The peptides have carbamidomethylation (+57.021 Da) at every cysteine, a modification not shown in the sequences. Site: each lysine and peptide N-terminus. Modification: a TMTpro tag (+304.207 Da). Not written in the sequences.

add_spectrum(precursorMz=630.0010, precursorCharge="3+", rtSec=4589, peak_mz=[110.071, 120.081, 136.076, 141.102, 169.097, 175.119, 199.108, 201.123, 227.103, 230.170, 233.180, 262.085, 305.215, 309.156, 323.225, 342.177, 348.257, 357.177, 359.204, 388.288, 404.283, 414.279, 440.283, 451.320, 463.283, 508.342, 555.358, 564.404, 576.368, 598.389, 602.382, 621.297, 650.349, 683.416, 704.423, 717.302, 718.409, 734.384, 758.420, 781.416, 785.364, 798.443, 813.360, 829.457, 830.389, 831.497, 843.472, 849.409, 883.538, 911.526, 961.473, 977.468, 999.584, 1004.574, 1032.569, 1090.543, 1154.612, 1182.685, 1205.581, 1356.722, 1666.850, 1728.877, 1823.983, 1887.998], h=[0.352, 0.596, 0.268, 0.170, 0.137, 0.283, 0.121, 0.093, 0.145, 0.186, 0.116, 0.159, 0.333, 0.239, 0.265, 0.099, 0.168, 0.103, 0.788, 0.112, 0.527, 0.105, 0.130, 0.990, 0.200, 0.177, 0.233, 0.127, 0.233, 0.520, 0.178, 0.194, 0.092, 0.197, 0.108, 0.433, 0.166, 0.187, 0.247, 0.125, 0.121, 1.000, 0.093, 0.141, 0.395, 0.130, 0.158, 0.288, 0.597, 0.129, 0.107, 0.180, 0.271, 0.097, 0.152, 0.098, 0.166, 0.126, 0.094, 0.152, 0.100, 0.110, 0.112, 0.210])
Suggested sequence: HLQDLQDLFDPSR
Probability: 99%
Elemental formula: C77[13C]7H131N21[15N]2O26
Calculated mass: 1886.9811 Da
Matched intensity: 39%
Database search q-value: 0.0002
Precursor neutral mass: 1886.981 Da
Order not shown by the fragments: H1-L2, F9-D10, P11-S12
Fragment annotation:
imm(H) 110.071
imm(F) 120.081
y1+ 175.119
tag ion 305.215
y3-NH3+ 342.177
int. LQD 357.177
y3+ 359.204
a1+ 414.279
b2+ 555.358
y5+ 621.297
b3+ 683.416
y6+ 734.384
b4-NH3+ 781.416
b4+ 798.443
y7+ 849.409
b5+ 911.526
y8+ 977.468
y9+ 1090.543
b7+ 1154.612
y10+ 1205.581
parent+ 1887.998
Probable co-eluting peptide: SAIQANPALTELSLR (3+), giving b2+ 463.283, b3+ 576.368, b4+ 704.423, y6+ 718.409, y7+ 831.497, y9+ 999.584

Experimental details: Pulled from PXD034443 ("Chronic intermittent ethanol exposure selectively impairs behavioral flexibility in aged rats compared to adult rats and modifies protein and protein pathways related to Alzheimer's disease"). Origin (species): Rattus norvegicus. Sample conditions: material: hippocampus; time: aged (70 weeks old at start); tmt mix: ethanol gavage and water gavage rats; fraction: 4. The sample was digested using trypsin. The peptides were measured on Q Exactive HF.